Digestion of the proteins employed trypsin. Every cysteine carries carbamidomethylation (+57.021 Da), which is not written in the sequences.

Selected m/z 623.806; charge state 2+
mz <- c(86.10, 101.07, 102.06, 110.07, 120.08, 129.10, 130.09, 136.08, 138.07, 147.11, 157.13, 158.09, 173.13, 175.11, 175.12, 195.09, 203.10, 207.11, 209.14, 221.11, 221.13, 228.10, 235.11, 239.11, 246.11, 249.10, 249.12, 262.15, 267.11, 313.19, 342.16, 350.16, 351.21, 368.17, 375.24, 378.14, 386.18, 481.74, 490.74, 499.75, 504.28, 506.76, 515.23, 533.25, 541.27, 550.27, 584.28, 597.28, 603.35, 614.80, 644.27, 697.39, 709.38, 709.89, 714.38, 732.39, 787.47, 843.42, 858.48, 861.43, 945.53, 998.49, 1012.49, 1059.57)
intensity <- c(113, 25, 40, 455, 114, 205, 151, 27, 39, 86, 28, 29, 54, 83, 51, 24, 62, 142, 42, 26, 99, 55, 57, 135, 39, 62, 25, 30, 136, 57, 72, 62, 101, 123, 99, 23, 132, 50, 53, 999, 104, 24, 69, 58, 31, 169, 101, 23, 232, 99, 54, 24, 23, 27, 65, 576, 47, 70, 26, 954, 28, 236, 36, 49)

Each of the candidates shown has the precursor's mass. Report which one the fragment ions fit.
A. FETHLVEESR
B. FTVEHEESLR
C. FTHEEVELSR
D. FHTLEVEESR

C (FTHEEVELSR). Matched b and y fragment ions: 5 for A, 7 for B, 14 for C and 6 for D.

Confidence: near certain
Fragment annotation:
mz,ion
86.10,Imm-L/I
102.06,Imm-E
110.07,Imm-H
120.08,Imm-F
158.09,y1-NH3
175.12,y1
221.11,int TH-H2O
221.13,a2
239.11,int TH
249.10,int HE-H2O
249.12,b2
262.15,y2
267.11,int HE
368.17,b3-H2O
375.24,y3
386.18,b3
490.74,y8-H2O^2
499.75,y8^2
504.28,y4
515.23,b4
541.27,y9-H2O^2
550.27,y9^2
603.35,y5
614.80,precursor-H2O^2
644.27,b5
714.38,y6-H2O
732.39,y6
843.42,y7-H2O
861.43,y7
998.49,y8